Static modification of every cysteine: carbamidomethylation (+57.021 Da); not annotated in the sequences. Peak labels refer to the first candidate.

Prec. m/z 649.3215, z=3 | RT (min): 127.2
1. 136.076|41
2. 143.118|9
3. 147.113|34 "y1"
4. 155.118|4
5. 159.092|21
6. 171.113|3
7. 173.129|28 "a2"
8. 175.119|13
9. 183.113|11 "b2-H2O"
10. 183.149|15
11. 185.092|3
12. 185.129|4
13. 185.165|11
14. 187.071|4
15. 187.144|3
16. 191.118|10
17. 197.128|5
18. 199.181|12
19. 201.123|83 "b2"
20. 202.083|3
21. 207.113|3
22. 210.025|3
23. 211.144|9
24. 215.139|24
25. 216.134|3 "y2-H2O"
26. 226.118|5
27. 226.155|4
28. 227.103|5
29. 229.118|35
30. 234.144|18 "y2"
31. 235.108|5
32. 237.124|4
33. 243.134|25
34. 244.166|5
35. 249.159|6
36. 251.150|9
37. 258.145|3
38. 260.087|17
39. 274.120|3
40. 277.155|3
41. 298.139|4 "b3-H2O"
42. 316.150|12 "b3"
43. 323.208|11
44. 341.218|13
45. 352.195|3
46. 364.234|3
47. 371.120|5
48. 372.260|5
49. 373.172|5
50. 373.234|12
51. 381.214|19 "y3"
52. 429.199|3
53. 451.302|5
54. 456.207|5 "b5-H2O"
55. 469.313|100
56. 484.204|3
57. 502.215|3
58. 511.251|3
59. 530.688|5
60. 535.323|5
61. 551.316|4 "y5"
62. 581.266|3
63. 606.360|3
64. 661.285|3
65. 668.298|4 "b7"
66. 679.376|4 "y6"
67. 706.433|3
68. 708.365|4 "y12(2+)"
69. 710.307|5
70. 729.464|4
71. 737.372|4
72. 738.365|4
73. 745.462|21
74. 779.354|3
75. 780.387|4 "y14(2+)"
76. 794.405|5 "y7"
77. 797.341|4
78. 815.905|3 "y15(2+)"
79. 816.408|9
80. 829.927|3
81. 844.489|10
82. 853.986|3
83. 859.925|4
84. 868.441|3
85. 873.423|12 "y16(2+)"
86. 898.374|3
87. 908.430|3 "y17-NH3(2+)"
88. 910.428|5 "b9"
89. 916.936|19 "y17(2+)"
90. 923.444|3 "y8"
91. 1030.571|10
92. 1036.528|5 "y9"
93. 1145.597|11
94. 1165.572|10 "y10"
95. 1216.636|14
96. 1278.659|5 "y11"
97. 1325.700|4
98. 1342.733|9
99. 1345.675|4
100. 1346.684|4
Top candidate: LSDASGHLELEDQGIFSK
Confidence: very strong
Modifications: none; Formula: C84H132N22O31; Calculated monoisotopic mass: 1944.9429 Da; Error: -0.1 ppm; Backbone bonds with an ion: 15 of 17; Taxon: Porites lobata; Measured neutral mass: 1944.943 Da; Stretches of unproven order: S5-G6, G14-I15

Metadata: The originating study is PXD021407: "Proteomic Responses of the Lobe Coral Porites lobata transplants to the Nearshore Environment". The sample analysed here came from Porites lobata. Experimental condition: material: coral fragment; extract: host S9 post-mitochondrial protein fraction, tryptic digest. Proteins were subjected to digestion with trypsin. Acquisition details: instrument Q Exactive, fragmentation HCD.